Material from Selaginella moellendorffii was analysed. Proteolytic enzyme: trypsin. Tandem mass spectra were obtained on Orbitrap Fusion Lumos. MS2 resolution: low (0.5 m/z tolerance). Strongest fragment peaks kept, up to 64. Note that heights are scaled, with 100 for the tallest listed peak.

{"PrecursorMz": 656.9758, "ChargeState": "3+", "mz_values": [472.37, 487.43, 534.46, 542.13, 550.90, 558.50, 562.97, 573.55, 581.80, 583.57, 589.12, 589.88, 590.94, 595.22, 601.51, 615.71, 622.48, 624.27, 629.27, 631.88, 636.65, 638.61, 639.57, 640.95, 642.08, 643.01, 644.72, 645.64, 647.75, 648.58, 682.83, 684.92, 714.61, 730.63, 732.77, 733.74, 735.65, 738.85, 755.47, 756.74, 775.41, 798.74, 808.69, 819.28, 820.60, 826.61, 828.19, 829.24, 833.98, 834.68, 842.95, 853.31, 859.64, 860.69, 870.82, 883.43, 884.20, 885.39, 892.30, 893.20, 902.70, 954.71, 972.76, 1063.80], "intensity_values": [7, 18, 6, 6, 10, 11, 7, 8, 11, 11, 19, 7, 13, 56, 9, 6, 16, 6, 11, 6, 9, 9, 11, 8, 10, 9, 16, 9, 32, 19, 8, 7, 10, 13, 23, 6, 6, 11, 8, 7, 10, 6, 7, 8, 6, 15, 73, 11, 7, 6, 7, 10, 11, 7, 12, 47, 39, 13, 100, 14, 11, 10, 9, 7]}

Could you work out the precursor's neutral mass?
It comes to 1967.906 Da, via (m/z − 1.00728) × 3.

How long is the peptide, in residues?
17 residues in total.

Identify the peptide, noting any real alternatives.
SVQGQDHWEGMLEPLDK (good, 95%)

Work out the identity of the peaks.
y4 472.37
b9^2 534.46
b10^2 562.97
y15^3 595.22
y5 601.51
b12^2 684.92
y14^2 828.19
y15^2 892.30

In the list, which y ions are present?
y4, y5, y14 and y15.

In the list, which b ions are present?
b9, b10 and b12.